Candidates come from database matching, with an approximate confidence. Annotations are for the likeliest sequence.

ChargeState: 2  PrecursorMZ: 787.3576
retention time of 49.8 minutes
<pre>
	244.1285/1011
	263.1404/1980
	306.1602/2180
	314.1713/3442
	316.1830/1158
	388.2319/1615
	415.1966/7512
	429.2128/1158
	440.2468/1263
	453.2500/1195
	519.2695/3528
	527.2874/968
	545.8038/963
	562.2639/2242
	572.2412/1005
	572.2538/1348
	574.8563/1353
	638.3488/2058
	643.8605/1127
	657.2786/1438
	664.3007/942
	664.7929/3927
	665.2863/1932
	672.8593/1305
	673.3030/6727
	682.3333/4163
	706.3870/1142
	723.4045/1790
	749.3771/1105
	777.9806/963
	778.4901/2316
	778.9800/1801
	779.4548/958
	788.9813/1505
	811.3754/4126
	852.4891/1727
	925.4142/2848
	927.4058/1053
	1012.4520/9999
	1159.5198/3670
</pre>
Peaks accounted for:
y3	388.2319
b3	415.1966
y4	519.2695
b4	562.2639
y10-H2O 2+	664.3007
y10-NH3 2+	664.7929
y10 2+	673.3030
y5	682.3333
y6	811.3754
y7	925.4142
y8	1012.4520
y9	1159.5198
Candidates, best first: {"DIWFSNEYMNVR": "confident"}
Molecular formula: C71H100N18O21S
Monoisotopic mass: 1572.7031 Da
Explained intensity: 55%
Bonds covered: 8 of 11
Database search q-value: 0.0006
Observed mass: 1572.701 Da

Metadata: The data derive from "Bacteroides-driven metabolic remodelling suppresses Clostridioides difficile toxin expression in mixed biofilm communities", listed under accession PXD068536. The material is from Phocaeicola dorei CL02T00C15. Sample conditions: strain: CL02T00C15; medium: SAB+ broth. The enzyme used for digestion was trypsin. Instrument of acquisition: timsTOF Pro.